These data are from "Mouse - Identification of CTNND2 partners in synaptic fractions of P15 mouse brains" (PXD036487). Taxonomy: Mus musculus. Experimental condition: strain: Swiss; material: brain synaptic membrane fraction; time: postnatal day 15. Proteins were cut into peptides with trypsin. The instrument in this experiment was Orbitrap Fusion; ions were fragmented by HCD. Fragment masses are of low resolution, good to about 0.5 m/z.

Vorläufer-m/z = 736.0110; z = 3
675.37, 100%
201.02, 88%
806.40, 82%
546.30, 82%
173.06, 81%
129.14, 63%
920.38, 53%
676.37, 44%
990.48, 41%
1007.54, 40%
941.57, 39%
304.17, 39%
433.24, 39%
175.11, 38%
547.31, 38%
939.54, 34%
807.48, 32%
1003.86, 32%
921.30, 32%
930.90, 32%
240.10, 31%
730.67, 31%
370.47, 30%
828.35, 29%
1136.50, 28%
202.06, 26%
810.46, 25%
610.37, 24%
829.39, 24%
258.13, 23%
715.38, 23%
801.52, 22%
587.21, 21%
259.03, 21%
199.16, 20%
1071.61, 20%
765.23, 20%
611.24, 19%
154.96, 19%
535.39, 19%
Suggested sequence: AEEQEKLLEESNMELEER, probability 0.99
Molecular formula: C90H148N24O38S; Explained intensity: 67%; From protein: Kinesin-like protein KIF3A (Kif3a, P28741); Organism: Mus musculus; Precursor neutral mass: 2205.011 Da
Annotated peaks:
- y5+, 675.37
- b2+, 201.02
- y6+, 806.40
- y4+, 546.30
- a2+, 173.06
- y7+, 920.38
- y5+ M+1, 676.37
- y8+, 1007.54
- b8+, 941.57
- y2+, 304.17
- y3+, 433.24
- y1+, 175.11
- y4+ M+1, 547.31
- y6+ M+1, 807.48
- y16++, 1003.86
- y7+ M+1, 921.30
- b7+, 828.35
- y9+, 1136.50
- y13++ or b7-H2O+, 810.46
- b6+, 715.38
- y13-H2O++, 801.52
- b5+, 587.21